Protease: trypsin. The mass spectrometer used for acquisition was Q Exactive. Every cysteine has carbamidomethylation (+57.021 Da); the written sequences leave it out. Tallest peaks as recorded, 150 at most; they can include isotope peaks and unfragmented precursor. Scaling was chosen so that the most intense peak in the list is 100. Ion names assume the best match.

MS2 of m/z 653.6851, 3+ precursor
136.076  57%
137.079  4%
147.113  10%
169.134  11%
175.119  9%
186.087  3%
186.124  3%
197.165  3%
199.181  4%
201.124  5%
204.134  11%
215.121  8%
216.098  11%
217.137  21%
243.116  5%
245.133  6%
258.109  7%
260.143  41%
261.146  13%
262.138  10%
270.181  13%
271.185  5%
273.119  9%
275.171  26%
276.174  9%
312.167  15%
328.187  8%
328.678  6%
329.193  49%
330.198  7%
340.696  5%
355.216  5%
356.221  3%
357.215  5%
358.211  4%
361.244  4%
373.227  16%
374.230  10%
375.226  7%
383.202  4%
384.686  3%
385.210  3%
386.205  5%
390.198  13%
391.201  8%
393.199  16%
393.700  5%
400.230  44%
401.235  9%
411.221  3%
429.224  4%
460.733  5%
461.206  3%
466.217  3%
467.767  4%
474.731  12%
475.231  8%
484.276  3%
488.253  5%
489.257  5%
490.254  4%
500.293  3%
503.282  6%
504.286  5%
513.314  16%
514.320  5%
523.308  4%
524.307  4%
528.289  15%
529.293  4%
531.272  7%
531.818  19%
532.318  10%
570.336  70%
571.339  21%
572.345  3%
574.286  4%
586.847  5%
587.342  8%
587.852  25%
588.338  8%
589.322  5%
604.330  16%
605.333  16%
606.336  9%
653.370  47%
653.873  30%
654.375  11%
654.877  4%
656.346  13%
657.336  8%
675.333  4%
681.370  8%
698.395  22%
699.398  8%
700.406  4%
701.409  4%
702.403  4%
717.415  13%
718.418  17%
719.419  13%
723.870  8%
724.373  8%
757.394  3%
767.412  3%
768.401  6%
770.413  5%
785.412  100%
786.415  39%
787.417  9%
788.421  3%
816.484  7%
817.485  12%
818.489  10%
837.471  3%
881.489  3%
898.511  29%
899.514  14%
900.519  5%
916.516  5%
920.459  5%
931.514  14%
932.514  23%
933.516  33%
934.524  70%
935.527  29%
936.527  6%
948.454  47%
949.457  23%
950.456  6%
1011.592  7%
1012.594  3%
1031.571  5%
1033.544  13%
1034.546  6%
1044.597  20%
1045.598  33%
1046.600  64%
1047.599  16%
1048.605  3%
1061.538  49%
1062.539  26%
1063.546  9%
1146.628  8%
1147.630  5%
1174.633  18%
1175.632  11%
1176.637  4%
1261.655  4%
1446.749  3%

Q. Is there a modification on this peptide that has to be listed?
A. Modifications to report: none.

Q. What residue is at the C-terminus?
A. Arginine (R).

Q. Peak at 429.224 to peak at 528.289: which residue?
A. Measured gap 99.065 versus residue mass 99.068: a match to valine (V).

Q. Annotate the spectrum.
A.
175.119 y(1) +R
329.193 y(3) +PG
400.230 y(4) +A
513.314 y(5) +I
570.336 y(6) +G
698.395 y(7) +Q
898.511 y(9) +IS
1011.592 y(10) +L
429.224 b(4)
528.289 b(5) +V
656.346 b(6) +Q
328.678 b(6) 2+
393.199 b(7) 2+ +E
948.454 b(8) +Y
474.731 b(8) 2+
1061.538 b(9) +L
531.272 b(9) 2+
1261.655 b(11) +IS
723.870 b(13) 2+ +QG
312.167 y(3)-NH3
383.202 y(4)-NH3
681.370 y(7)-NH3
767.412 y(8)-H2O
768.401 y(8)-NH3
881.489 y(9)-NH3
384.686 b(7)-NH3 2+
466.217 b(8)-NH3 2+
500.293 a(5)
920.459 a(8)
1033.544 a(9)
186.087 int(AN)
201.124 int(IS)
216.098 int(SQ)
258.109 int(QE)
273.119 int(ANS)
386.205 int(ISQG)
136.076 imm Y
137.079 imm Y isotope
330.198 y(3) isotope
393.700 b(7) 2+ isotope
401.235 y(4) isotope
475.231 b(8) 2+ isotope
514.320 y(5) isotope
529.293 b(5) isotope
571.339 y(6) isotope
572.345 y(6) 2nd isotope
699.398 y(7) isotope
724.373 b(13) 2+ isotope
899.514 y(9) isotope
900.519 y(9) 2nd isotope
949.457 b(8) isotope
950.456 b(8) 2nd isotope
1012.594 y(10) isotope
1034.546 a(9) isotope
1062.539 b(9) isotope
1063.546 b(9) 2nd isotope

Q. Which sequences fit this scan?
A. RANSVQEYLISQGIAPGR
P(correct): 0.99
Other candidates: nothing close
Looks chimeric with: MKLDVITLDAGK, 2+, precursor 652.37. Ions: y(1) 147.113, y(2) 204.134, b(2) 260.143, y(3) 275.171, b(3) 373.227, y(4) 390.198, b(4) 488.253, y(5) 503.282, y(6) 604.330, b(6) 700.406, y(7) 717.415, y(8) 816.484, y(9) 931.514, y(10) 1044.597